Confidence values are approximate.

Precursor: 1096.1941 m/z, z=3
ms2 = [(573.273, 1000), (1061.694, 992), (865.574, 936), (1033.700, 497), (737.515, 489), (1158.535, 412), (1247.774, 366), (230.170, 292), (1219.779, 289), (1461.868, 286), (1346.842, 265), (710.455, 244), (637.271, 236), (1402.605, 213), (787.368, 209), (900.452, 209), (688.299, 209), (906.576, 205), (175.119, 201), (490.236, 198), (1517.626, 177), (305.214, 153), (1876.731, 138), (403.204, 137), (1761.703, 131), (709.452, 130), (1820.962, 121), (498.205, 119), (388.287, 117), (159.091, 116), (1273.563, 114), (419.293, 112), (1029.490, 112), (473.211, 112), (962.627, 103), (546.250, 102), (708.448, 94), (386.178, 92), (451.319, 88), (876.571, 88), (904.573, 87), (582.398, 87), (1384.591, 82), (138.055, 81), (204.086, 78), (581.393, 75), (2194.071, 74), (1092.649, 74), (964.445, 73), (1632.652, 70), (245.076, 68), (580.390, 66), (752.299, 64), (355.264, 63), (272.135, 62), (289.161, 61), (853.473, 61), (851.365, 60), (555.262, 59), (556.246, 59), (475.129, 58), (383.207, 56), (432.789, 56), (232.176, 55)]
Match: [TMTpro]-K[TMTpro]QPVWVDEDDEDEEIVDM[Oxidation]SNNR, probability 0.99
Modified residues: a TMTpro tag on the N-terminus, a TMTpro tag on K1 and oxidation on M18 | Monoisotopic mass: 3285.5593 Da | Bonds covered: 18 of 21 | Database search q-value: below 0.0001 | Organism: Mus musculus | Order taken from the database: E8-D9, E11-E13
Peak assignments: 175.119 = y1 | 289.161 = y2 | 403.204 = y3 | 490.236 = y4 | 637.271 = y5 | 752.299 = y6 | 851.365 = y7 | 964.445 = y8 | 737.515 = b1 | 865.574 = b2 | 962.627 = b3 | 1061.694 = b4 | 1247.774 = b5 | 1346.842 = b6 | 1461.868 = b7 | 853.473 = b9++ | 1820.962 = b10 | 2194.071 = b13 | 272.135 = y2-NH3 | 386.178 = y3-NH3 | 473.211 = y4-NH3 | 573.273 = y5-CH4SO | 688.299 = y6-CH4SO | 787.368 = y7-CH4SO | 900.452 = y8-CH4SO | 1029.490 = y9-CH4SO | 1158.535 = y10-CH4SO | 1273.563 = y11-CH4SO | 1402.605 = y12-CH4SO | 1517.626 = y13-CH4SO | 1632.652 = y14-CH4SO | 1761.703 = y15-CH4SO | 1876.731 = y16-CH4SO | 1033.700 = a4 | 1219.779 = a5 | 245.076 = DE internal | 383.207 = PVW internal | 475.129 = DEDD internal | 159.091 = immonium W | 305.214 = cleaved tag

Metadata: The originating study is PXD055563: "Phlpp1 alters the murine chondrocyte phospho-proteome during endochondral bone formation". The sample under study is from Mus musculus. Experimental condition: material: chondrocytes; extract: total protein (unenriched); fraction: 09. For digestion, trypsin was used. Instrument of acquisition: Orbitrap Fusion Lumos.